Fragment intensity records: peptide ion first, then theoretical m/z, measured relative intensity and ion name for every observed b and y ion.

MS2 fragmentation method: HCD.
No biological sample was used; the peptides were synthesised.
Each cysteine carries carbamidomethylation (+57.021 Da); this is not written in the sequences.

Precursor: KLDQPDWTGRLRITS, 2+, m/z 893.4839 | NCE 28
	357.213:3% b3
	485.272:3% b4
	545.312:15% y9++
	651.352:6% y11++
	697.352:17% b6
	715.381:100% y12++
	733.897:8% b12++
	772.894:6% y13++
	829.436:3% y14++
	840.963:7% b14++
	1089.616:15% y9
	1301.696:2% y11

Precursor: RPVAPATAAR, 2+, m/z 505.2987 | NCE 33
	175.119:74% y1
	427.248:20% y9++
	586.331:15% y6
	592.357:11% b6
	657.368:18% y7
	693.404:14% b7
	764.441:16% b8
	835.478:30% b9
	853.489:100% y9

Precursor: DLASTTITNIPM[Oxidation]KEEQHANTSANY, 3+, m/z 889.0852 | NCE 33
	182.081:21% y1
	229.118:100% b2
	296.124:16% y2
	300.155:34% b3
	367.161:2% y3
	387.187:9% b4
	454.193:1% y4
	589.283:3% b6
	669.284:2% y6
	818.357:8% y14++
	877.380:6% y8
	982.444:3% y17++
	998.986:3% b18++
	1030.542:3% b10
	1038.986:2% y18++
	1183.550:2% y21++
	1391.619:3% y12

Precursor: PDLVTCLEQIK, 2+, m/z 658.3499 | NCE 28
	147.113:16% y1
	213.087:56% b2
	260.197:7% y2
	326.171:79% b3
	388.255:8% y3
	425.239:35% b4
	517.298:10% y4
	526.287:8% b5
	630.382:9% y5
	790.413:26% y6
	891.460:100% y7
	928.444:3% b8
	990.529:47% y8
	1056.503:6% b9
	1103.613:27% y9
	1218.640:18% y10

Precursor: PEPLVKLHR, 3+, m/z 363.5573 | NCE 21
	156.593:1% y2++
	175.119:6% y1
	213.135:4% y3++
	227.103:24% b2
	277.182:3% y4++
	312.178:7% y2
	324.155:1% b3
	326.716:2% y5++
	383.258:4% y6++
	389.247:1% b7++
	425.262:14% y3
	431.785:100% y7++
	437.239:6% b4
	457.777:1% b8++
	496.306:7% y8++
	536.308:4% b5
	553.357:10% y4
	652.425:10% y5
	664.403:1% b6
	765.509:2% y6

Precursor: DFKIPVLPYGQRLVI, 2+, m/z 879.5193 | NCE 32
	132.102:4% y1
	391.198:29% b3
	504.282:72% b4
	627.882:5% y11++
	700.403:8% b6
	945.552:29% y8
	1058.636:13% y9
	1254.757:100% y11

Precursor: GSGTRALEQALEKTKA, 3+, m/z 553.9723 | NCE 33
	145.061:25% b2
	218.150:27% y2
	224.150:3% y4++
	230.119:2% b5++
	288.671:2% y5++
	319.198:23% y3
	322.180:5% b7++
	345.213:26% y6++
	380.732:16% y7++
	386.701:24% b8++
	444.761:11% y8++
	447.293:37% y4
	450.730:31% b9++
	459.231:11% b5
	486.249:22% b10++
	509.282:7% y9++
	530.268:25% b6
	576.335:66% y5
	643.352:55% b7
	689.419:71% y6
	721.884:15% b14++
	729.917:5% y13++
	758.428:38% y14++
	760.456:55% y7
	772.395:100% b8
	785.931:8% b15++
	888.515:9% y8
	900.453:31% b9
	971.490:39% b10
	1017.557:4% y9
	1084.575:4% b11
	1213.617:7% b12

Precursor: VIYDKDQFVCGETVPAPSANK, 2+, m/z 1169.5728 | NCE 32
	147.113:2% y1
	213.160:10% b2
	261.156:8% y2
	332.193:4% y3
	419.225:3% y4
	491.250:4% b4
	516.278:60% y5
	587.315:6% y6
	619.345:4% b5
	684.367:100% y7
	734.372:11% b6
	783.436:8% y8
	862.430:7% b7
	884.484:7% y9
	924.451:5% y17++
	981.965:2% y18++
	1009.499:6% b8
	1013.526:3% y10
	1063.497:5% y19++
	1070.548:11% y11
	1108.567:7% b9
	1230.578:17% y12
	1268.598:2% b10
	1329.647:9% y13
	1454.662:2% b12
	1476.715:6% y14
	1555.710:4% b13
	1604.774:3% y15
	1654.778:3% b14
	1719.801:5% y16
	1822.868:2% b16
	1962.923:1% y18

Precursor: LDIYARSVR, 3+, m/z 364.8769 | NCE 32
	175.119:29% y1
	229.118:15% b2
	259.164:1% y4++
	274.187:3% y2
	294.682:7% y5++
	361.219:9% y3
	376.214:29% y6++
	432.756:97% y7++
	459.756:3% b8++
	490.270:100% y8++
	588.358:3% y5
	751.421:3% y6

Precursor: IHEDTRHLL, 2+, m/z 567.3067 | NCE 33
	132.102:4% y1
	251.150:43% b2
	380.193:7% b3
	445.217:21% b7++
	501.759:13% b8++
	510.765:100% y8++
	639.394:30% y5
	754.421:24% y6
	883.463:89% y7

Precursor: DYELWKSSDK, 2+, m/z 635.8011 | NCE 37
	147.113:24% y1
	262.140:17% y2
	279.098:100% b2
	282.653:1% y5++
	349.172:20% y3
	375.693:3% y6++
	408.140:59% b3
	432.235:5% y7++
	436.204:83% y4
	496.756:4% y8++
	521.224:6% b4
	564.299:47% y5
	578.288:2% y9++
	707.304:2% b5
	750.378:42% y6
	863.462:25% y7
	922.430:1% b7
	992.505:15% y8
	1009.463:1% b8
	1124.490:1% b9
	1155.568:1% y9

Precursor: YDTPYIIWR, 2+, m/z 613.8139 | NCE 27
	175.119:6% y1
	279.098:69% b2
	361.198:15% y2
	375.719:2% y5++
	380.145:19% b3
	424.245:56% y6++
	474.282:28% y3
	474.769:39% y7++
	477.198:1% b4
	587.366:26% y4
	640.261:1% b5
	750.430:24% y5
	753.345:1% b6
	847.482:100% y6
	866.429:1% b7
	948.530:24% y7
	1063.557:11% y8

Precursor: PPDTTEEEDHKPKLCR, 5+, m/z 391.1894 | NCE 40
	175.119:76% y1
	195.113:9% b2
	310.140:31% b3
	313.517:17% y7+++
	335.150:28% y2
	337.194:22% y5++
	411.187:26% b4
	448.234:49% y3
	469.771:7% y7++
	576.329:29% y4
	673.381:100% y5
	801.476:9% y6

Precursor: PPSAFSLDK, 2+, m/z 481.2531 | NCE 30
	147.113:31% y1
	195.113:7% b2
	262.140:24% y2
	282.145:5% b3
	353.182:7% b4
	375.224:4% y3
	432.727:100% y8++
	462.256:12% y4
	500.250:7% b5
	587.282:12% b6
	609.324:12% y5
	680.361:16% y6
	700.366:8% b7
	767.393:39% y7
	815.393:32% b8
	864.446:88% y8